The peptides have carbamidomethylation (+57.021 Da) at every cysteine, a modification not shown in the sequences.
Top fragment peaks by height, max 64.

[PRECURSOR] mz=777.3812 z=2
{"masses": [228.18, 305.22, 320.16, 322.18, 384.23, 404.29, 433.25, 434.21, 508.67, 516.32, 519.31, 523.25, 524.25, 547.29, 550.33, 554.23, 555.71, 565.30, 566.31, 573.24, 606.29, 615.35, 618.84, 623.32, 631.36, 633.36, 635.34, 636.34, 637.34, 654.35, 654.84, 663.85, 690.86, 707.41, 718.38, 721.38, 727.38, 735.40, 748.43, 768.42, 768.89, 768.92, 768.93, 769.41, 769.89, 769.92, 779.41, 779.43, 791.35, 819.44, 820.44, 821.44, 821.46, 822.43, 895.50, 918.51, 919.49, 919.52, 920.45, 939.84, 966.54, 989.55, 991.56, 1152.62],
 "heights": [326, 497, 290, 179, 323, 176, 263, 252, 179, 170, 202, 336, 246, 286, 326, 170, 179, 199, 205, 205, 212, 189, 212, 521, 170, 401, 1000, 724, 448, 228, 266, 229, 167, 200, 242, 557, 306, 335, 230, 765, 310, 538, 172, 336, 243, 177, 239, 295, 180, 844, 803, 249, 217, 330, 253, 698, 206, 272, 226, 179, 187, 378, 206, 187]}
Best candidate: INSSYAVWNDVTGK
Match probability: 0.99
Mods: none | Mass error: -2.8 ppm | Explained intensity: 33% | Bonds covered: 9 of 13 | Organism: Saccharomyces cerevisiae | Observed mass: 1552.748 Da
Peak annotations:
y(7) 819.44
precursor-H2O(2+) 768.42
y(8) 918.51
y(3) 305.22
y(6) 633.36
y(9) 989.55
b(7) 735.40
b(2) 228.18
b(4)-H2O 384.23
b(5)-H2O 547.29
b(7)-NH3 718.38
y(12)(2+) 663.85
y(8)+i 919.49
y(5) 519.31
a(7) 707.41
b(5) 565.30
y(6)-H2O 615.35
y(10) 1152.62
y(4) 404.29

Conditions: Organism of origin: Saccharomyces cerevisiae. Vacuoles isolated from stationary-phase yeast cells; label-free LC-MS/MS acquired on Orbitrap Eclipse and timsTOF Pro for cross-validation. Sample details: strain: BY4741; material: isolated vacuoles; genotype: wild type; time: stationary phase. Cleaved with trypsin. Fragment m/z values are accurate only to about 0.5.